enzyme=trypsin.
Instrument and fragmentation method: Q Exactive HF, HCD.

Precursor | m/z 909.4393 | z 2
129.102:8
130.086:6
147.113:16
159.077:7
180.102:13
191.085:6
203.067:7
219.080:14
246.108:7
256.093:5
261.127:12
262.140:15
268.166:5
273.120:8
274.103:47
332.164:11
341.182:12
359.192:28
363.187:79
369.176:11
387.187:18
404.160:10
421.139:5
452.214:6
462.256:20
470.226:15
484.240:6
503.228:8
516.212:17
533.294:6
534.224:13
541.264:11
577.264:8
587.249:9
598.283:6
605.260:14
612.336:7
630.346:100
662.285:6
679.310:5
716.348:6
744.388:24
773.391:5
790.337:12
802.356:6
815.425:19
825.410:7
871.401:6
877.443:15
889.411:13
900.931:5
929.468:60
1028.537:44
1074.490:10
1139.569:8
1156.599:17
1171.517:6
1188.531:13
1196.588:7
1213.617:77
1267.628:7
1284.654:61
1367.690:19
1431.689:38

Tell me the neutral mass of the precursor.
Take the m/z, subtract 1.00728, multiply what remains by 2, and you get 1816.864 Da.

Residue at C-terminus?
K, lysine.

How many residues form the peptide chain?
Residues: 18.

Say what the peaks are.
{"y1+": 147.113, "y2+": 262.140, "y3+": 363.187, "y4+": 462.256, "y5+": 533.294, "y6+": 630.346, "y7+": 744.388, "y8+": 815.425, "y9+": 929.468, "y10+": 1028.537, "y11+": 1156.599, "y12+": 1213.617, "y13+": 1284.654, "y14+": 1431.689, "y14++": 716.348, "b2+": 203.067, "b3+": 274.103, "b4+": 387.187, "b5+": 534.224, "b6+": 605.260, "b7+": 662.285, "b8+": 790.337, "b9+": 889.411, "b11+": 1074.490, "b12+": 1188.531, "y1-H2O+": 129.102, "y1-NH3+": 130.086, "y6-H2O+": 612.336, "y11-NH3+": 1139.569, "y12-NH3+": 1196.588, "y13-NH3+": 1267.628, "y14-CH4SO+": 1367.690, "b3-H2O+": 256.093, "b4-H2O+": 369.176, "b5-CH4SO+": 470.226, "b5-H2O+": 516.212, "b6-CH4SO+": 541.264, "b6-H2O+": 587.249, "b7-CH4SO+": 598.283, "b9-CH4SO+": 825.410, "b9-H2O+": 871.401, "a3+": 246.108, "a4+": 359.192, "a6+": 577.264, "precursor-CH4SO++": 877.443, "precursor-NH3++": 900.931, "int(M(ox)A-CO)": 191.085, "int(M(ox)A)": 219.080, "int(IM(ox))": 261.127, "int(PAV)": 268.166, "int(AIM(ox))": 332.164, "int(M(ox)AGQ)": 404.160, "int(PAVTD)": 484.240}

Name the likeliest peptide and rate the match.
SN(deam)AIM(ox)AGQVNANPAVTDK
Posterior probability: 0.98

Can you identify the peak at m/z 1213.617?
The peak at m/z 1213.617 is y12+: the last 12 residues (GQVNANPAVTDK), charge 1+.

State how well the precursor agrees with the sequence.
Since the calculated m/z is 909.4385, the error works out to +0.8 ppm.